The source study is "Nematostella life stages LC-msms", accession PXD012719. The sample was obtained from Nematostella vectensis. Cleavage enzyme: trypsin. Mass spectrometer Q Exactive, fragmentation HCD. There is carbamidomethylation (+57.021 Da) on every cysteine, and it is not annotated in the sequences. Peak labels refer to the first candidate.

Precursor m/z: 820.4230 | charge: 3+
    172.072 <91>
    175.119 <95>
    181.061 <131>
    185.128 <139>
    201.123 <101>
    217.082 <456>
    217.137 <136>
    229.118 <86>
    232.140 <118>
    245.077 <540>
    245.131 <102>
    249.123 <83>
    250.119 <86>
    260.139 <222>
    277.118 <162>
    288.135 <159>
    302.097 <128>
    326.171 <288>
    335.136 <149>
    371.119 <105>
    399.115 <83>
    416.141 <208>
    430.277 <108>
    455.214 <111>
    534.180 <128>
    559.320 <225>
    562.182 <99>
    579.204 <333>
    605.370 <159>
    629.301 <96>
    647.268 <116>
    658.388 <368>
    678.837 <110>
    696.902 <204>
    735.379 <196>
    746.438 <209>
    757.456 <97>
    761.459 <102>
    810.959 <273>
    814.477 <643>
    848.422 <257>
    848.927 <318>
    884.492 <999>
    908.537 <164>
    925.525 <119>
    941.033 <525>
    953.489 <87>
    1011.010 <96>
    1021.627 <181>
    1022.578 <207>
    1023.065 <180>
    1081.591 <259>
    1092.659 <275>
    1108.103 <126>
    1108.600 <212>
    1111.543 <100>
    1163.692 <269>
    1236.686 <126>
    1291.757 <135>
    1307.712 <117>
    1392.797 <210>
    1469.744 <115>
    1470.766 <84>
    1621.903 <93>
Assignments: 884.492 = y15++, 245.077 = b2+, 941.033 = y16++, 217.082 = a2+, 579.204 = b5+, 1092.659 = y9+, 810.959 = y14++, 1163.692 = y10+, 1108.600 = y19++ M+1, 1392.797 = y12+, 746.438 = y13++, 416.141 = b4+, 1022.578 = y17++, 696.902 = y12++, 1021.627 = y8+, 908.537 = y7+, 277.118 = int. FE, 605.370 = y5+, 335.136 = int. GNY, 185.128 = int. AL, 1291.757 = y11+, 302.097 = b3+, 1108.103 = y19++, 761.459 = y6+, 201.123 = int. VT, 562.182 = b5-NH3+, 172.072 = int. GN, 229.118 = int. EV, 399.115 = b4-NH3+, 249.123 = int. FT
Best hit: DEGNYIFEVTQAALFRPFTIK, confident, 99%
Modifications: none
Formula: C115H171N27O33
Share of listed intensity explained: 55%
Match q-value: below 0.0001
From protein: Uncharacterized protein (NEMVEDRAFT_v1g241555, A7RYG2)
Protein's organism: Nematostella vectensis
Order not shown by the fragments: D1-E2, P17-K21